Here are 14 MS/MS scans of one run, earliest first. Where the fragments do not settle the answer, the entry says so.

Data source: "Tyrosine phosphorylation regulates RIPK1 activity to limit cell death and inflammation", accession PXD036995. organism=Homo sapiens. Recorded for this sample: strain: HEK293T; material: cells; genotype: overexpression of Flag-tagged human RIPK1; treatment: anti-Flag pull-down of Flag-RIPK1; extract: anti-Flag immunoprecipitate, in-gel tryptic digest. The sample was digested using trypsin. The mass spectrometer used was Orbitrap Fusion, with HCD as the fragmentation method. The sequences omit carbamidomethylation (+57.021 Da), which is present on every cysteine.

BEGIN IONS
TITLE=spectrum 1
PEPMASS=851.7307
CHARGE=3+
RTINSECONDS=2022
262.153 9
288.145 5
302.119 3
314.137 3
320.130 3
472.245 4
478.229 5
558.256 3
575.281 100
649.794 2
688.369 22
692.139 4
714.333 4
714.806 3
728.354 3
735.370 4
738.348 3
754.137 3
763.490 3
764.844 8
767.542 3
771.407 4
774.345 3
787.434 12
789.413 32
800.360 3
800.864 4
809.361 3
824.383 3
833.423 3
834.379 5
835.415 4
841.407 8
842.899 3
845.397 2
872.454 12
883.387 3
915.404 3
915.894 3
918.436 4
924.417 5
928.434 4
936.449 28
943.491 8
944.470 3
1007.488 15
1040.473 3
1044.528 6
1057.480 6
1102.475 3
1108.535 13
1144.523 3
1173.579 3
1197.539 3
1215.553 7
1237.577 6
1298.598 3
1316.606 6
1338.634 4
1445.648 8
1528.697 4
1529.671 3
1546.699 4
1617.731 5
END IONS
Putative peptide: IKDDGPSQSESATETAM[Oxidation]TLPSESR [confident]
Share of listed intensity explained: 82%; Bond coverage: 15 of 23; Precursor neutral mass: 2552.170 Da
Explained peaks: {"y2": 262.153, "y5^2": 288.145, "int(TAM[Oxidation]-H2O)": 302.119, "int(PSE)": 314.137, "int(TAM[Oxidation])": 320.130, "b4": 472.245, "y4": 478.229, "y5-NH3": 558.256, "y5": 575.281, "b13-H2O^2": 649.794, "y6": 688.369, "b14-NH3^2": 714.806, "b15-H2O^2": 764.844, "y7-H2O": 771.407, "y7": 789.413, "b16-H2O^2": 800.360, "b16-NH3^2": 800.864, "b16^2": 809.361, "b8-NH3": 824.383, "b8": 841.407, "y8-CH4SO": 872.454, "y8-H2O": 918.436, "b18-H2O^2": 924.417, "b9": 928.434, "y8": 936.449, "y9-CH4SO": 943.491, "y9": 1007.488, "b10": 1057.480, "y10": 1108.535, "b11": 1144.523, "y11-CH4SO": 1173.579, "b12-H2O": 1197.539, "b12": 1215.553, "y11": 1237.577, "b13-H2O": 1298.598, "b13": 1316.606, "y12": 1338.634, "b14": 1445.648, "b15-H2O": 1528.697, "b15-NH3": 1529.671, "b15": 1546.699, "b16": 1617.731}

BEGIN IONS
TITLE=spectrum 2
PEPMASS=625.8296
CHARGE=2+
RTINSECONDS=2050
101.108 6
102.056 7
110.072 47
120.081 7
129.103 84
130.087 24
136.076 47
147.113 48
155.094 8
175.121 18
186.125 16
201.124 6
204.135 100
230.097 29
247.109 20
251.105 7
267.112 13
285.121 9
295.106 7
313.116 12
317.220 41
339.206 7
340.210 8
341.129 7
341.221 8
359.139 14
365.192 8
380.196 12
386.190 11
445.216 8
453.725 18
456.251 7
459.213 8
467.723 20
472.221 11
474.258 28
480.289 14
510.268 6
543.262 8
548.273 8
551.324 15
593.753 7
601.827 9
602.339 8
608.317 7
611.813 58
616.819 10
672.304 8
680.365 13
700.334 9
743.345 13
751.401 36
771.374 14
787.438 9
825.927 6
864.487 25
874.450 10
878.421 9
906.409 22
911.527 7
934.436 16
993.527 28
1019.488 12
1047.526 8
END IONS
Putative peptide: KSNEM[Oxidation]ITNLGK [fairly confident]
Share of listed intensity explained: 35%; Bond coverage: 3 of 10; Precursor neutral mass: 1249.645 Da
Explained peaks: {"a1": 101.108, "immonium E": 102.056, "y1-H2O": 129.103, "y1-NH3": 130.087, "y1": 147.113, "y2-H2O": 186.125, "y2": 204.135, "y3": 317.220, "b8-NH3^2": 459.213, "b8^2": 467.723, "prec-H2O^2": 616.819, "b8": 934.436, "b9": 1047.526}

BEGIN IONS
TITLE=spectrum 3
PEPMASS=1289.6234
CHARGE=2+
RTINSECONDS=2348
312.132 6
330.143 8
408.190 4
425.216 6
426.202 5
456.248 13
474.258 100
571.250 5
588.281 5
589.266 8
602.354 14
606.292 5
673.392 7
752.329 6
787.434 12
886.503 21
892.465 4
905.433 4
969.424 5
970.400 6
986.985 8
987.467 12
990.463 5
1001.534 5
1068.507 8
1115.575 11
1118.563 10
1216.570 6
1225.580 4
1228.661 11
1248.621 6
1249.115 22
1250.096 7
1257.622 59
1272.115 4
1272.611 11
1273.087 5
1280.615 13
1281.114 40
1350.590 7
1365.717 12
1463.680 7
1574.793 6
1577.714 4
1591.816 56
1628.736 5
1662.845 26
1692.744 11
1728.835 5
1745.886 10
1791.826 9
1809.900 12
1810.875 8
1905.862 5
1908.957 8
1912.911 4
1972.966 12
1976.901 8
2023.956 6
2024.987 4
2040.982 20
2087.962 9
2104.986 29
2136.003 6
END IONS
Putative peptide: NGGTLYYM[Oxidation]APEHLNDVNAKPTEK [confident]
Share of listed intensity explained: 83%; Bond coverage: 16 of 22; Precursor neutral mass: 2577.232 Da
Explained peaks: {"b4-H2O": 312.132, "b4": 330.143, "b5-H2O": 425.216, "b5-NH3": 426.202, "y4-H2O": 456.248, "y4": 474.258, "b6-H2O": 588.281, "b6-NH3": 589.266, "y5": 602.354, "b6": 606.292, "y6": 673.392, "b7-NH3": 752.329, "y7": 787.434, "y8": 886.503, "b9-H2O": 969.424, "b9-NH3": 970.400, "y17^2": 986.985, "y9": 1001.534, "y18^2": 1068.507, "y10": 1115.575, "b22^2": 1216.570, "y11": 1228.661, "prec-CH4SO^2": 1257.622, "prec-H2O^2": 1280.615, "prec-NH3^2": 1281.114, "b12": 1350.590, "y12": 1365.717, "b13": 1463.680, "y14-NH3": 1574.793, "b14": 1577.714, "y14": 1591.816, "b15-CH4SO": 1628.736, "y15": 1662.845, "b15": 1692.744, "y16-CH4SO": 1745.886, "b16": 1791.826, "y16": 1809.900, "b17": 1905.862, "y17-CH4SO": 1908.957, "y17": 1972.966, "b18": 1976.901, "b19-CH4SO": 2040.982, "b19-NH3": 2087.962, "b19": 2104.986, "y18": 2136.003}

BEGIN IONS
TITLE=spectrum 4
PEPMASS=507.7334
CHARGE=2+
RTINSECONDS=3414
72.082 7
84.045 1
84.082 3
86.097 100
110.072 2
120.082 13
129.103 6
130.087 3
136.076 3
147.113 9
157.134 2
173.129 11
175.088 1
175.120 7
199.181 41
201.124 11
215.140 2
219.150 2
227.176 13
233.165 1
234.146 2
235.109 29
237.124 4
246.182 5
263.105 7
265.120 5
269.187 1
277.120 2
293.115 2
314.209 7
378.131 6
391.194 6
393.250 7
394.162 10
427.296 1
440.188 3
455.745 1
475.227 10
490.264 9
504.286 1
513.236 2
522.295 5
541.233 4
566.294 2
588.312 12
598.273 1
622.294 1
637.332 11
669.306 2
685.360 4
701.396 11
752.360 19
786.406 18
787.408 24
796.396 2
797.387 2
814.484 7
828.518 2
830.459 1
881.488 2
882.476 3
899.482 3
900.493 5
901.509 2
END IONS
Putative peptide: DFDFVSER [confident]
Share of listed intensity explained: 24%; Bond coverage: 5 of 7; Precursor neutral mass: 1013.452 Da
Explained peaks: {"immonium V": 72.082, "immonium E-H2O": 84.045, "immonium F": 120.082, "y1": 175.120, "a2": 235.109, "y4-NH3^2": 237.124, "b2": 263.105, "b3": 378.131, "y3": 391.194, "y4": 490.264, "y5": 637.332, "y6": 752.360}
Likely also present: LLTYEFVK (2+, m/z 506.79): y1 147.113, b2 227.176, y2 246.182, y3 393.250, y4 522.295, y5 685.360, y6 786.406

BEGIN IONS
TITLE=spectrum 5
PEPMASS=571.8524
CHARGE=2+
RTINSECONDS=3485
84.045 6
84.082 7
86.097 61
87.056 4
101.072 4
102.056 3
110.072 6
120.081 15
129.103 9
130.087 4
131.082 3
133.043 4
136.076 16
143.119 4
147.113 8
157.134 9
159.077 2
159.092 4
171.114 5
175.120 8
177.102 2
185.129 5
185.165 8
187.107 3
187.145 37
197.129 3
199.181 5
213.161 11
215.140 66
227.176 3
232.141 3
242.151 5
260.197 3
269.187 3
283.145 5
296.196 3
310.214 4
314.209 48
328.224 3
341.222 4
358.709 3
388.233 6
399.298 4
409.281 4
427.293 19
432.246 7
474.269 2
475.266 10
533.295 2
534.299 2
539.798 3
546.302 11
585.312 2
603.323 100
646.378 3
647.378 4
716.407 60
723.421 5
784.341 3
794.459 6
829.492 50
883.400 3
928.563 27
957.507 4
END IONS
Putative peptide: TLVLIGASGVGR [confident]
Share of listed intensity explained: 77%; Bond coverage: 9 of 11; Precursor neutral mass: 1141.690 Da
Explained peaks: {"immonium L/I": 86.097, "int(AS-CO)": 131.082, "int(IG-CO)": 143.119, "int(AS)": 159.077, "int(IG)": 171.114, "y1": 175.120, "int(LV-CO)": 185.165, "a2": 187.145, "b2-H2O": 197.129, "int(LI-CO)": 199.181, "int(LV)": 213.161, "b2": 215.140, "int(LI)": 227.176, "y2": 232.141, "int(IGA)": 242.151, "b3-H2O": 296.196, "b3": 314.209, "y8^2": 358.709, "y4": 388.233, "a4": 399.298, "b4-H2O": 409.281, "b4": 427.293, "y5": 475.266, "y6": 546.302, "y7-H2O": 585.312, "y7": 603.323, "y8": 716.407, "y9": 829.492, "y10": 928.563}

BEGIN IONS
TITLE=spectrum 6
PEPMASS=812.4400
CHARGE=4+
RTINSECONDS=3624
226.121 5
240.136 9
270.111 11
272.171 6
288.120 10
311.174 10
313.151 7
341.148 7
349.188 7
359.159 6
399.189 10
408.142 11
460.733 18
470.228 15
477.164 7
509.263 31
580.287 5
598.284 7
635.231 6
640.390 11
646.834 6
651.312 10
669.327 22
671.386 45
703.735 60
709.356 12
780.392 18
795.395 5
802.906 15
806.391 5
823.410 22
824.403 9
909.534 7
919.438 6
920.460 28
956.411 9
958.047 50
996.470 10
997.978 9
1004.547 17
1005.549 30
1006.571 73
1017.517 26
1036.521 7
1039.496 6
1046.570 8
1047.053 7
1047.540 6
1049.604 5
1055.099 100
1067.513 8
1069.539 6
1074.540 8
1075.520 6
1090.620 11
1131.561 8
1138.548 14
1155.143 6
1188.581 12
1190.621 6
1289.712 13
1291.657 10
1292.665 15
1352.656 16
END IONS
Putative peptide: ESAAPAAAPTAEAPPPSVVTRPEPQALPSPAIR [fairly confident]
Share of listed intensity explained: 58%; Bond coverage: 13 of 32; Precursor neutral mass: 3245.731 Da
Explained peaks: {"int(PQ)": 226.121, "int(AAP)": 240.136, "b3-H2O": 270.111, "y5^2": 272.171, "b3": 288.120, "int(AAPA)": 311.174, "b4-H2O": 341.148, "b4": 359.159, "int(PTAE)": 399.189, "int(PTAEA)": 470.228, "b7": 598.284, "y6": 640.390, "b8-H2O": 651.312, "b8": 669.327, "y19^3": 671.386, "y20^3": 703.735, "y17^2": 909.534, "b11-H2O": 920.460, "y18^2": 958.047, "y19^2": 1006.571, "y10": 1049.604, "y20^2": 1055.099, "b12": 1067.513, "y21^2": 1090.620, "b13": 1138.548, "y22^2": 1155.143, "y25^2": 1289.712}

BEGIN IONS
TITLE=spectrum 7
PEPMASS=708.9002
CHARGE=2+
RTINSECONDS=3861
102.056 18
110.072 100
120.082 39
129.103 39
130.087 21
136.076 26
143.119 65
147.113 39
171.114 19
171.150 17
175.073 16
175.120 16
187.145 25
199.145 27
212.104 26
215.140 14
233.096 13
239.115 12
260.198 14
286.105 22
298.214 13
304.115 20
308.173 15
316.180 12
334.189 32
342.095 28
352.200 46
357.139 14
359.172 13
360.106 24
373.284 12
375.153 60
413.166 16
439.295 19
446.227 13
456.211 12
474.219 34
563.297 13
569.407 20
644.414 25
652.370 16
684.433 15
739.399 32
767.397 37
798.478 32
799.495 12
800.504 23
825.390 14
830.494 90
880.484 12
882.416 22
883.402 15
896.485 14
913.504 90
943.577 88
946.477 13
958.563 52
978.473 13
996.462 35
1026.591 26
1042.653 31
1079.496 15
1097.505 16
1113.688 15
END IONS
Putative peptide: SSEAVIWEVLRK [confident]
Share of listed intensity explained: 32%; Bond coverage: 7 of 11; Precursor neutral mass: 1415.786 Da
Explained peaks: {"immonium E": 102.056, "y1-H2O": 129.103, "y1-NH3": 130.087, "y1": 147.113, "b2": 175.073, "b3-H2O": 286.105, "b3": 304.115, "b4-H2O": 357.139, "b4": 375.153, "a5": 446.227, "b5-H2O": 456.211, "b5": 474.219, "y5": 644.414, "y6": 830.494, "y7": 943.577, "y8": 1042.653, "y9": 1113.688}

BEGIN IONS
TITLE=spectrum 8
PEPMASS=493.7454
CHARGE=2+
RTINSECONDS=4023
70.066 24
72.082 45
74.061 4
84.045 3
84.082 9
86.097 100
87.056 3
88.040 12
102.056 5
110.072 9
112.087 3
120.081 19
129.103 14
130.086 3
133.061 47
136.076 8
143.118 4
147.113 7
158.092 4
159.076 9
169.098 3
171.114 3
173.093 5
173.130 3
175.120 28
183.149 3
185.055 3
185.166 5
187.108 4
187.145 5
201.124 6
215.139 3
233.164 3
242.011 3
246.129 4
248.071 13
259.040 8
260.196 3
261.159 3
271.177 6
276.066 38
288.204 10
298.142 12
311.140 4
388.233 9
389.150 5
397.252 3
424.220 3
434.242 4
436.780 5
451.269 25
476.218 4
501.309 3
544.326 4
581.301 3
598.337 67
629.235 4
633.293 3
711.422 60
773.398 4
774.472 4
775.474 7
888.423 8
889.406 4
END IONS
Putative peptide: DCLFYLR [confident]
Share of listed intensity explained: 56%; Bond coverage: 5 of 6; Precursor neutral mass: 985.476 Da
Explained peaks: {"immonium L/I": 86.097, "a1": 88.040, "immonium R-NH3": 112.087, "immonium F": 120.081, "immonium Y": 136.076, "y1-NH3": 158.092, "y1": 175.120, "int(LF-CO)": 233.164, "a2": 248.071, "int(LF)": 261.159, "y2-NH3": 271.177, "b2": 276.066, "y2": 288.204, "int(FY)": 311.140, "b3": 389.150, "y3-NH3": 434.242, "y3": 451.269, "y4": 598.337, "y5": 711.422}

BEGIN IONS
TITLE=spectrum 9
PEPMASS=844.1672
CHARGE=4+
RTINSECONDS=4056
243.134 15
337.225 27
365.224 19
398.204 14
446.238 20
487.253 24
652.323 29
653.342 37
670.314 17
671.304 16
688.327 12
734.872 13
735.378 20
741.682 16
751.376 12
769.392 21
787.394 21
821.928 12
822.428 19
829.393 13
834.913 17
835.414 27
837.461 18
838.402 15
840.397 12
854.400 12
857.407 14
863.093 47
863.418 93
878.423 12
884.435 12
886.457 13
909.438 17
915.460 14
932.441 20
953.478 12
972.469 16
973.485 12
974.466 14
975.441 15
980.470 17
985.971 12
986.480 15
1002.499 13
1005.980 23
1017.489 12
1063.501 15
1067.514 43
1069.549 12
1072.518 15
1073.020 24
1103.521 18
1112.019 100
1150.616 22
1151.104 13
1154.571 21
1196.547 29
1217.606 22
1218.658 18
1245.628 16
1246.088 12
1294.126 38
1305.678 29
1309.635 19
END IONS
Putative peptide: NTTVSGAGVPGPLPDFGLEESGHSNSTITTSSTR [fairly confident]
Share of listed intensity explained: 36%; Bond coverage: 11 of 33; Precursor neutral mass: 3372.640 Da
Explained peaks: {"b4-H2O": 398.204, "y6": 652.323, "b8-H2O": 670.314, "b8-NH3": 671.304, "b8": 688.327, "y21^3": 741.682, "b9-H2O": 769.392, "b9": 787.394, "y25^3": 863.093, "b10": 884.435, "y18^2": 932.441, "y9": 953.478, "y19^2": 1005.980, "y20^2": 1063.501, "y10": 1067.514, "y21^2": 1112.019, "y11": 1154.571, "b26-NH3^2": 1246.088, "y25^2": 1294.126}

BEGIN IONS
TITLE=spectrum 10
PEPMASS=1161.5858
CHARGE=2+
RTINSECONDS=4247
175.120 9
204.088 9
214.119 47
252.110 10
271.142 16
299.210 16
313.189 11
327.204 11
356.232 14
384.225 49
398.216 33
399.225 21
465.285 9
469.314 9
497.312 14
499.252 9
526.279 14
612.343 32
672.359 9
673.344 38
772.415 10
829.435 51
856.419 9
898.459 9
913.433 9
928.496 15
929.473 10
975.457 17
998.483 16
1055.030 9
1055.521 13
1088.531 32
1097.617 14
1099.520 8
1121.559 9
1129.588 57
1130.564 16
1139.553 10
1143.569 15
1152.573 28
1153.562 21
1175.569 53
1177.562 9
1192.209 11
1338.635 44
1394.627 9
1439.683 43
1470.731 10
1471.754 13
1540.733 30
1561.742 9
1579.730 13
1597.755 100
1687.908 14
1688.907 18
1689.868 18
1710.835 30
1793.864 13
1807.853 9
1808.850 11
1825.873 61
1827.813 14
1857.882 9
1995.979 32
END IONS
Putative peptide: AAAIGWM[Oxidation]PVASGPM[Oxidation]PAPPRQER [fairly confident]
Share of listed intensity explained: 22%; Bond coverage: 5 of 21; Precursor neutral mass: 2321.157 Da
Explained peaks: {"y1": 175.120, "b3": 214.119, "a4": 299.210, "int(AAIG)": 313.189, "b4": 327.204, "a5": 356.232, "b5": 384.225, "y18^2": 998.483, "y19^2": 1055.030, "prec-CH4SO^2": 1129.588, "prec-H2O^2": 1152.573, "b16": 1540.733}

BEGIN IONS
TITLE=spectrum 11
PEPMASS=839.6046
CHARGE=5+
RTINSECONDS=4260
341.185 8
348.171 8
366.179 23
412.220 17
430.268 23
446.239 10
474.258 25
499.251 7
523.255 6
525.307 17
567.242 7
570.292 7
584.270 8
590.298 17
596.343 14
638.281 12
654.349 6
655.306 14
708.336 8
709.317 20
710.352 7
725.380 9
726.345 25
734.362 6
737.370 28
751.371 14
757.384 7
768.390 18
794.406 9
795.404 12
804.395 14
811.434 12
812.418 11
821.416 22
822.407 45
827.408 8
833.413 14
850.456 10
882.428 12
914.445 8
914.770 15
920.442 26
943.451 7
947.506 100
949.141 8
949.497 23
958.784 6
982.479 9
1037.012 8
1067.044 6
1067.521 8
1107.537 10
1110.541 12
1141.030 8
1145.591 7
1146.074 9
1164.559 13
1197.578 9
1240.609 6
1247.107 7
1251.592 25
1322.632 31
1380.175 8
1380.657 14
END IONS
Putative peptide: EHVIDAFRPDVTSSSFQRPVNDM[Oxidation]NIASGCPLFCPVSK [fairly confident]
Share of listed intensity explained: 42%; Bond coverage: 15 of 36; Precursor neutral mass: 4192.987 Da
Explained peaks: {"b3-H2O": 348.171, "b3": 366.179, "y4": 430.268, "y8^2": 474.258, "y5": 590.298, "b13^2": 734.362, "y6": 737.370, "b22^3": 833.413, "y7": 850.456, "b23^3": 882.428, "b24^3": 920.442, "y8": 947.506, "b18^2": 1037.012, "y9": 1107.537, "y10": 1164.559, "b22-H2O^2": 1240.609, "y11": 1251.592, "y12": 1322.632}

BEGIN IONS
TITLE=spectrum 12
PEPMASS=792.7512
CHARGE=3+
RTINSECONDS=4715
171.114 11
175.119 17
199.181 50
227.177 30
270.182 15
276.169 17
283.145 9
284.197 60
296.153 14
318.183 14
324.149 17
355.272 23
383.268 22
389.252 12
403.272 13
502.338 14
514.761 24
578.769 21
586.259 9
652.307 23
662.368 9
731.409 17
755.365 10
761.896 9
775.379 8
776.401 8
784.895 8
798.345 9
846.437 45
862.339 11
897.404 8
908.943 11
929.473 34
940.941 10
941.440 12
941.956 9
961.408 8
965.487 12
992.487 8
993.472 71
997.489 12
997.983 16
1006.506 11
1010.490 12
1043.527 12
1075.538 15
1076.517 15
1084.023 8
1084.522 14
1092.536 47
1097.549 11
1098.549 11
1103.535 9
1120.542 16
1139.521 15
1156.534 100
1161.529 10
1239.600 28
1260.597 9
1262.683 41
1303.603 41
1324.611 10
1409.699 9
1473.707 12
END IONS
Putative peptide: LLGVIIEEGKYSLVM[Oxidation]EYM[Oxidation]EK [fairly confident]
Share of listed intensity explained: 32%; Bond coverage: 9 of 19; Precursor neutral mass: 2375.232 Da
Explained peaks: {"a2": 199.181, "b2": 227.177, "int(LGV)": 270.182, "b3": 284.197, "a4": 355.272, "b4": 383.268, "y4": 586.259, "y12^2": 755.365, "y6-CH4SO": 798.345, "y6": 862.339, "y7-CH4SO": 897.404, "y15-CH4SO^2": 908.943, "y15^2": 940.941, "y15^2 isotope": 941.440, "y7": 961.408, "y16-CH4SO^2": 965.487, "y16^2": 997.489, "y16^2 isotope": 997.983, "y8-CH4SO": 1010.490, "y18-CH4SO^2": 1043.527, "y18^2": 1075.538, "y9": 1161.529, "y10-CH4SO": 1260.597}

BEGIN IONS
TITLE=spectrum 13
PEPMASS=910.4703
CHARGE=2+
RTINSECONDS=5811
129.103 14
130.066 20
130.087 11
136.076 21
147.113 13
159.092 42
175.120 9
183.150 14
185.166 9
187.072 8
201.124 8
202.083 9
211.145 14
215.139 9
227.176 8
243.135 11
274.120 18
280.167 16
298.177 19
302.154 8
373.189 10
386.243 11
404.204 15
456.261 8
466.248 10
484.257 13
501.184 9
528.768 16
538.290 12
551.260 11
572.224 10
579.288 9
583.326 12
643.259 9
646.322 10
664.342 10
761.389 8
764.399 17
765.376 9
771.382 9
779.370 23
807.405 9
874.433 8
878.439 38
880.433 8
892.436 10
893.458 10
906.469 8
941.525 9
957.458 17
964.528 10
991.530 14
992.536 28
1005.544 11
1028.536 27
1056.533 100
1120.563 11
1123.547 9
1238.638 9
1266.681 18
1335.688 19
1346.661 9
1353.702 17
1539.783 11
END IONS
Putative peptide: LRM[Oxidation]EPQWVPISWVY [fairly confident]
Share of listed intensity explained: 45%; Bond coverage: 6 of 13; Precursor neutral mass: 1818.926 Da
Explained peaks: {"immonium Y": 136.076, "immonium W": 159.092, "int(PIS-H2O)": 280.167, "int(PIS)": 298.177, "int(SWV)": 373.189, "int(PISW)": 484.257, "b8^2": 528.768, "int(PISWV)": 583.326, "b12-H2O^2": 761.389, "y6": 764.399, "b6": 771.382, "b7": 957.458, "b8-CH4SO": 992.536, "a8": 1028.536, "b8": 1056.533, "b10": 1266.681, "b11-H2O": 1335.688, "b11": 1353.702, "b12": 1539.783}

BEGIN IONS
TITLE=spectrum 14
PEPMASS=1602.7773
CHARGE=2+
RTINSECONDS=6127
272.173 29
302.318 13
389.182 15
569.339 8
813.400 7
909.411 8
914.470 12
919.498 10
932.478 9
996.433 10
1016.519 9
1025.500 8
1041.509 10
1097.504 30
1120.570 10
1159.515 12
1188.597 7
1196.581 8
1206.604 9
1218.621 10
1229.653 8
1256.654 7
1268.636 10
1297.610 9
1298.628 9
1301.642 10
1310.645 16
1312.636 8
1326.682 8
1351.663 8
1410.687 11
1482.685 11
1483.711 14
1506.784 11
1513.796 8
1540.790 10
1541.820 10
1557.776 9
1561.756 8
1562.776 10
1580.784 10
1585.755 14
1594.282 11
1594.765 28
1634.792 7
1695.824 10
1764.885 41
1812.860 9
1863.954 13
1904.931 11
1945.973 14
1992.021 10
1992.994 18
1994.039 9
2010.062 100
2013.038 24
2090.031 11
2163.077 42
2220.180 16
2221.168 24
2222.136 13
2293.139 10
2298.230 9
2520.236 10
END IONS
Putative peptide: DNAAVDGISLHLQDICPLLYSTDDAICSK [tentative]
Precursor neutral mass: 3203.540 Da
Explained peaks: {"y8": 909.411, "y9": 996.433, "y10": 1159.515, "b12-H2O": 1188.597, "b12": 1206.604, "y23-NH3^2": 1301.642, "y13": 1482.685, "b15": 1562.776}